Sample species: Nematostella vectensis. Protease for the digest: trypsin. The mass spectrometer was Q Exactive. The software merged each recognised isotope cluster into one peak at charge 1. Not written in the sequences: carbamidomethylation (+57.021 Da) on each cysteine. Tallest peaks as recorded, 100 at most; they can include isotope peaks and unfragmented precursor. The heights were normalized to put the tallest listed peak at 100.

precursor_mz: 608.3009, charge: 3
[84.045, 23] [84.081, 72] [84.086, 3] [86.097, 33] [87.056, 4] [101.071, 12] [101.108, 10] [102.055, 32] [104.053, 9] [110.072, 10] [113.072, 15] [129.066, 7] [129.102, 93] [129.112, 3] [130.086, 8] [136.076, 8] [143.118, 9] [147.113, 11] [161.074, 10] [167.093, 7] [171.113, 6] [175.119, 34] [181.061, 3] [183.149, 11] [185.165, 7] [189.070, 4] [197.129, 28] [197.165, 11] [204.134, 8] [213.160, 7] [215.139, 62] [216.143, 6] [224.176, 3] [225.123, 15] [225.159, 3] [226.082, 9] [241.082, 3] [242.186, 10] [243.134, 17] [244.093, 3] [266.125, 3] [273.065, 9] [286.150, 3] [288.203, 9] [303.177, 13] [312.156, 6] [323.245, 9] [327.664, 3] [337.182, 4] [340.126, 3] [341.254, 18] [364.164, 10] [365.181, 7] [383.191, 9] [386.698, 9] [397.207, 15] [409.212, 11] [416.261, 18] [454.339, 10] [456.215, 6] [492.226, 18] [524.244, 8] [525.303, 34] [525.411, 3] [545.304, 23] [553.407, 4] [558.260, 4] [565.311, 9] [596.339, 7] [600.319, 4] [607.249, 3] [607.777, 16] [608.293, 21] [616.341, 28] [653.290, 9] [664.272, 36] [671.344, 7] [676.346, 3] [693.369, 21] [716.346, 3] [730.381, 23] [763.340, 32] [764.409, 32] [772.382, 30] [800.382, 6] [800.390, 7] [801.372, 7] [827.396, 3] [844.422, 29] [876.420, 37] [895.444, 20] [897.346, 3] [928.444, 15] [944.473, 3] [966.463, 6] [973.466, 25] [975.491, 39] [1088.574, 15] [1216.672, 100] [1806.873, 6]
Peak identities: 175.119 y1, 288.203 y2, 565.311 y4, 693.369 y5, 764.409 y6, 895.444 y7, 671.344 b5, 800.390 b6, 928.444 b7, 676.346 y5-NH3, 327.664 b5-NH3²⁺, 456.215 b7-NH3²⁺, 101.108 a1, 84.045 imm. E-H2O, 84.081 imm. K-NH3, 86.097 imm. L/I, 87.056 imm. N, 101.071 imm. Q, 102.055 imm. E, 104.053 imm. M, 129.112 imm. R, 136.076 imm. Y
Candidates, best first:
* KREEQEQMAQNYLR (99%)
Precursor error: +0.9 ppm; Share of listed intensity explained: 25%; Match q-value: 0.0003; From protein: Eukaryotic translation initiation factor 3 subunit A (v1g190699, A7SK48); Organism: Nematostella vectensis; Stretches of unproven order: K1-Q5, N11-Y12